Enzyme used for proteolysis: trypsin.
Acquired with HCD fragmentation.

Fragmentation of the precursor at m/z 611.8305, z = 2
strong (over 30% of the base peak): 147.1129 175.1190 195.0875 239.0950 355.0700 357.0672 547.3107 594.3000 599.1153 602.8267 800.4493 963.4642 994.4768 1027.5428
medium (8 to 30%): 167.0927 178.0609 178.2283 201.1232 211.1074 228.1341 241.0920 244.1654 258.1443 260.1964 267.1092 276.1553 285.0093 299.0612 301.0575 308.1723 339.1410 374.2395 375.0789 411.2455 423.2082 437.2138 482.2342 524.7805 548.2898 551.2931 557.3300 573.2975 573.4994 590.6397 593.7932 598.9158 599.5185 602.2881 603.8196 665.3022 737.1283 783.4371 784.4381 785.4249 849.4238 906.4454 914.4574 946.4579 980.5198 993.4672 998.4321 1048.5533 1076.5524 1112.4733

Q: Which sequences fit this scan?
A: EHRPSLEGGLK
Assignment confidence: near certain, 99%

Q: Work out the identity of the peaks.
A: [(147.1129, "y1"), (260.1964, "y2"), (374.2395, "y4"), (800.4493, "y8"), (547.3107, "y10²⁺"), (267.1092, "b2"), (423.2082, "b3"), (849.4238, "b7"), (906.4454, "b8"), (963.4642, "b9"), (482.2342, "b9²⁺"), (1076.5524, "b10"), (783.4371, "y8-NH3"), (1048.5533, "a10"), (602.8267, "parent-H2O²⁺"), (228.1341, "int. GGL")]

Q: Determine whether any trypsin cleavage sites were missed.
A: No missed cleavages.